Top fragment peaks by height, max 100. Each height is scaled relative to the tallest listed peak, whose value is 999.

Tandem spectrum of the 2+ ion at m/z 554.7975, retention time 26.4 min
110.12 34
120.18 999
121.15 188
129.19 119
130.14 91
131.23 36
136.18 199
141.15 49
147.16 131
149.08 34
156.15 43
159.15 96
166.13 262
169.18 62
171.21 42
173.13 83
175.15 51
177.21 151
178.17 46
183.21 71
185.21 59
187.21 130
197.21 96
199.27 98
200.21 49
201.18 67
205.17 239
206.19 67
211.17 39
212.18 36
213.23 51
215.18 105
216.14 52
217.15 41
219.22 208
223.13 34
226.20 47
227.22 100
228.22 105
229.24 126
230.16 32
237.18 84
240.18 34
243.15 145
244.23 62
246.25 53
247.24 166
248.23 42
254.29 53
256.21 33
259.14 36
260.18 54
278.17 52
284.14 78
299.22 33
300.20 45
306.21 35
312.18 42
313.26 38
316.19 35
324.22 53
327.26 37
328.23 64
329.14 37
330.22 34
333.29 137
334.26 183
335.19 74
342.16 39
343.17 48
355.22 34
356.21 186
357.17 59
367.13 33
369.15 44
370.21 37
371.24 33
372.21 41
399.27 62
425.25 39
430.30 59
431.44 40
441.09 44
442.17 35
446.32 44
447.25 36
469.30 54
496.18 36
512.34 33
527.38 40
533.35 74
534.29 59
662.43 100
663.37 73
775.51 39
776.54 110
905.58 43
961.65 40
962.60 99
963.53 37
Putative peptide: FGEIESISVK
Confidence: very high, 99%
Competing matches: none close
Modifications: none
Molecular formula: C50H81N11O17
Precursor mass error: -0.7 ppm
Share of listed intensity explained: 25%
Cleavages seen: 9 of 9
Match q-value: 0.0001
Protein match: RNA-binding protein squid (725626, A0A7M7GWU1)
Location: 82-91
Fragment matches:
| m/z | ion |
|---|---|
| 147.16 | y1 |
| 246.25 | y2 |
| 333.29 | y3 |
| 446.32 | y4 |
| 533.35 | y5 |
| 662.43 | y6 |
| 775.51 | y7 |
| 961.65 | y9 |
| 205.17 | b2 |
| 334.26 | b3 |
| 663.37 | b6 |
| 776.54 | b7 |
| 962.60 | b9 |
| 129.19 | y1-H2O |
| 228.22 | y2-H2O |
| 229.24 | y2-NH3 |
| 187.21 | b2-H2O |
| 177.21 | a2 |
| 306.21 | a3 |
| 963.53 | b9 13C |

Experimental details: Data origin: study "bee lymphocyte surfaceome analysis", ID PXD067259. The specimen is from Apis mellifera. The sample: material: hemocytes; extract: cell-surface tryptic shaving peptides. The proteins had been digested by trypsin. Instrument: Orbitrap Exploris 240; fragmentation: HCD. Expect fragment mass errors of up to 0.5 m/z.